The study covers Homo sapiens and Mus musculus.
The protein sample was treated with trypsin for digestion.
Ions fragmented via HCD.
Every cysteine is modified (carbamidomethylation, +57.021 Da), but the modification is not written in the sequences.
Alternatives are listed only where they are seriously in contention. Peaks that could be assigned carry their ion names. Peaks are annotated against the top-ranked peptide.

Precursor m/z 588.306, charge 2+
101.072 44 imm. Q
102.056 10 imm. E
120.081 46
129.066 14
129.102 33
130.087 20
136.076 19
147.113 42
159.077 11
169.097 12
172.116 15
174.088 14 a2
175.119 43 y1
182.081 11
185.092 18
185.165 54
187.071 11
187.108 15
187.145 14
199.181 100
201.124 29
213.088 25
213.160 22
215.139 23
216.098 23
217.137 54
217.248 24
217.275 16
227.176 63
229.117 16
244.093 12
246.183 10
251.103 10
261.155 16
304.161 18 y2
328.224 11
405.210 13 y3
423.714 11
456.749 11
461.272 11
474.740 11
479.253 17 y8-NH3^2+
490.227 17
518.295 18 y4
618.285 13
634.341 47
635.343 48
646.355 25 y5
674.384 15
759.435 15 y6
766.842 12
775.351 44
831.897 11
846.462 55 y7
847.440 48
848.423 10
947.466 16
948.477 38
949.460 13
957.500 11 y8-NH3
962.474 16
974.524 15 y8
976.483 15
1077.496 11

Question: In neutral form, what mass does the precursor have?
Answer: Subtract 1.00728 from the m/z and multiply the result by 2: 1174.597 Da.

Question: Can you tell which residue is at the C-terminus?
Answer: R, that is, arginine.

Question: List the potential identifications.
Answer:
#1 NSQSLQLTER (0.99)

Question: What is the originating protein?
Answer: Cell adhesion molecule CEACAM1 (Ceacam1, P31809, Mus musculus), residues 360 to 369.

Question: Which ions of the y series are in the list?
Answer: y1, y2, y3, y4, y5, y6, y7 and y8.